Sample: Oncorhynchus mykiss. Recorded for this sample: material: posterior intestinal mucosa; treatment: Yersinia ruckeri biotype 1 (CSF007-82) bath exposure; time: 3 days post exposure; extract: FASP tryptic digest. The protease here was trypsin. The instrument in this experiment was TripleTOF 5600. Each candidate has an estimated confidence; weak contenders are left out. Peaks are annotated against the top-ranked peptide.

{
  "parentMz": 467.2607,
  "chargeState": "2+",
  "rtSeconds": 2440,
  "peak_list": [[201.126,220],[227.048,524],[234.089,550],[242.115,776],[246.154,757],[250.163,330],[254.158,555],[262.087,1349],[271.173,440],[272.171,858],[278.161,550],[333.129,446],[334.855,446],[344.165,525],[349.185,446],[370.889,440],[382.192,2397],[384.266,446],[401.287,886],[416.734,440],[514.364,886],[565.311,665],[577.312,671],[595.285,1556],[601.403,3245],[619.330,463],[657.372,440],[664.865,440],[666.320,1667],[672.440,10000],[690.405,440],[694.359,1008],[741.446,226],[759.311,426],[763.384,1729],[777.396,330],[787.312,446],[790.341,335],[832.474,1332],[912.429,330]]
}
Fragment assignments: 401.287 -> y3 +ILR, 514.364 -> y4 +I, 601.403 -> y5 +S, 672.440 -> y6 +A, 832.474 -> y7 +C[+57.0215], 416.734 -> y7 2+, 262.087 -> b2 +TC[+57.0215], 333.129 -> b3 +A, 271.173 -> y2-NH3, 384.266 -> y3-NH3, 234.089 -> a2, 201.126 -> int(SI)
Top hit: TC[+57.0215]ASIILR, high, 99%
PTMs: carbamidomethylation on C2 | Error: -4.8 ppm | Intensity explained: 51% | Cleavages seen: 5 of 7 | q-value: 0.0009 | Source protein: T-complex protein 1 subunit alpha (tcp1, A0A060Y028) | Residues: 374-381 | Species: Oncorhynchus mykiss | Measured neutral mass: 932.507 Da